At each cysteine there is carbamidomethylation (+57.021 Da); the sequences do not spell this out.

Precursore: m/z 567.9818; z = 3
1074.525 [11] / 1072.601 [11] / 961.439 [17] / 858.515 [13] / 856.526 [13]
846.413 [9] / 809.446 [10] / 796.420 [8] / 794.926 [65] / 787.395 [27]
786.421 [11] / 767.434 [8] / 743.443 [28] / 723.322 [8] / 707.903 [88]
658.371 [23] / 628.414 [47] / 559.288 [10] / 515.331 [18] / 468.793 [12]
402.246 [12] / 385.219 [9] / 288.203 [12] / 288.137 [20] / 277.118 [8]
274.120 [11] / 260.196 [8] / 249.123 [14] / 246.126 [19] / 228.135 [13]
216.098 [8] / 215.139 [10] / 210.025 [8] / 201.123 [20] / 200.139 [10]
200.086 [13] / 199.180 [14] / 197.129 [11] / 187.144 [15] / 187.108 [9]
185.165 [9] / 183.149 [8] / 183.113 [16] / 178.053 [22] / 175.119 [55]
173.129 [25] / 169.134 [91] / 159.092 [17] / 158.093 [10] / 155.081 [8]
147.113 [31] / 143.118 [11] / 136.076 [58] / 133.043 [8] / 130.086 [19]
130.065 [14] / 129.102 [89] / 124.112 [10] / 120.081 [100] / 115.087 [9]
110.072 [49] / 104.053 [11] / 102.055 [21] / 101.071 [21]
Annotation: y1 at 175.12; y2 at 288.20; y3 at 402.25; y4 at 515.33; y5 at 628.41; y6 at 743.44; y7 at 856.53; y9 at 1072.60; y11(2+) at 658.37; y12(2+) at 707.90; b2 at 288.14; b7 at 846.41; b9 at 1074.53; y1-NH3 at 158.09; y3-NH3 at 385.22; a1 at 129.10; immonium E at 102.06; immonium M at 104.05
Match: (carb)-IMVSRSEIDLLNIR (very high)
Precursor mass error: -0.5 ppm | Bonds covered: 10 of 13 | Protein: Annexin A6 (ANXA6, P08133) | Organism: Homo sapiens | Neutral mass: 1700.924 Da | Order not shown by the fragments: I1-M2, S4-R5, S6-E7

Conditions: Sample species: Homo sapiens. Conditions of this sample: material: peripheral blood mononuclear cells; treatment: inflammatory stimulation; extract: cytoplasmic protein fraction; method: Q Exactive, shotgun LC-MS/MS. The proteins underwent trypsin digestion. The experiment used HCD for fragmentation.